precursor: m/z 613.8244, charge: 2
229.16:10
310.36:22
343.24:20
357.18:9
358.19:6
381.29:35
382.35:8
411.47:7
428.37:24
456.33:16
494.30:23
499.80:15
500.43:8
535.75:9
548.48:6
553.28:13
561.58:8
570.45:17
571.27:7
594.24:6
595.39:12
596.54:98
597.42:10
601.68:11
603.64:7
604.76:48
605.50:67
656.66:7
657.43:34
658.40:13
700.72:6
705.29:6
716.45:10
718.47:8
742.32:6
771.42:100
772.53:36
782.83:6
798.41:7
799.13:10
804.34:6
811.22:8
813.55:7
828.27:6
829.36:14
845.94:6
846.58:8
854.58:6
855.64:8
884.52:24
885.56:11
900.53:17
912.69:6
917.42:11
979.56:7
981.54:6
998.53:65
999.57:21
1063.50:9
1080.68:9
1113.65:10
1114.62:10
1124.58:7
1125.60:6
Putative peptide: LDNLNYLAYK 0.99
PTMs: none; Formula: C57H87N13O17; Mass error: -0.0 ppm; Explained intensity: 61%; Bond coverage: 9 of 9; Neutral mass: 1225.634 Da; Stretches of unproven order: none
Peak labels: 229.16 = b2 | 310.36 = y2 | 343.24 = b3 | 381.29 = y3 | 382.35 = y3 13C | 428.37 = a4 | 456.33 = b4 | 494.30 = y4 | 499.80 = y8++ | 553.28 = b5-NH3 | 570.45 = b5 | 571.27 = b5 13C | 604.76 = p-H2O++ | 657.43 = y5 | 658.40 = y5 13C | 716.45 = b6-NH3 | 771.42 = y6 | 772.53 = y6 13C | 846.58 = b7 | 884.52 = y7 | 885.56 = y7 13C | 900.53 = b8-NH3 | 917.42 = b8 | 981.54 = y8-NH3 | 998.53 = y8 | 999.57 = y8 13C | 1063.50 = b9-NH3 | 1080.68 = b9 | 1113.65 = y9

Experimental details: Species listed for the study: Bathymodiolus thermophilus and Bathymodiolus azoricus. Experimental condition: material: gill tissue. Cleaved with trypsin. Fragment tolerance: 0.5 m/z.